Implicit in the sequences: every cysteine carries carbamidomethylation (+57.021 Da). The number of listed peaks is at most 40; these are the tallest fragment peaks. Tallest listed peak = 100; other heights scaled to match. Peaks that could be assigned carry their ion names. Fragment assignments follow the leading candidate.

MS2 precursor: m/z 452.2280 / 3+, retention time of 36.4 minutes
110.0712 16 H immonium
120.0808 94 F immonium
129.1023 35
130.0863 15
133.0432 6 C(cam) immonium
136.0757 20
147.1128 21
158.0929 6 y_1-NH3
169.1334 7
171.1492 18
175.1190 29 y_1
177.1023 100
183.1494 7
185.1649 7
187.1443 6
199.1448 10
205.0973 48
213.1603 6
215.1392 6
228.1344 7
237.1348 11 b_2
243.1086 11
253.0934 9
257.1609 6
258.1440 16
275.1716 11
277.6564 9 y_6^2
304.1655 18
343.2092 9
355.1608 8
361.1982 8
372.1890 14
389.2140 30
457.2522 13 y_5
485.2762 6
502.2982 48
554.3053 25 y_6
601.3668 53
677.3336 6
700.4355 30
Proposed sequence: VHVSFCAPGAPGR [90%]
Modified residues: only the fixed ones; Chemical formula: C59H91N19O16S; Mass error: +0.7 ppm; Protein: Ribonucleoprotein PTB-binding 1 (RAVER2, G1TSK0); Residues: 401-413; Organism: Oryctolagus cuniculus; Measured neutral mass: 1353.662 Da; Stretches of unproven order: V1-H2, V3-A7, G9-G12
Further peaks fit a co-eluting peptide: GFVVINQK (2+), giving y_1 147.11; b_2 205.10; y_2 275.17; b_3 304.17; y_3 389.21; y_4 502.30; y_5 601.37; y_6 700.44

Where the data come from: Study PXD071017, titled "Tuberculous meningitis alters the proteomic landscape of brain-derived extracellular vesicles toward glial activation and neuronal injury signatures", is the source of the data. The sample comes from Oryctolagus cuniculus. Conditions of this sample: material: brain-derived extracellular vesicles. Peptides were generated by digestion with trypsin. The measurements were made on Orbitrap Exploris 240.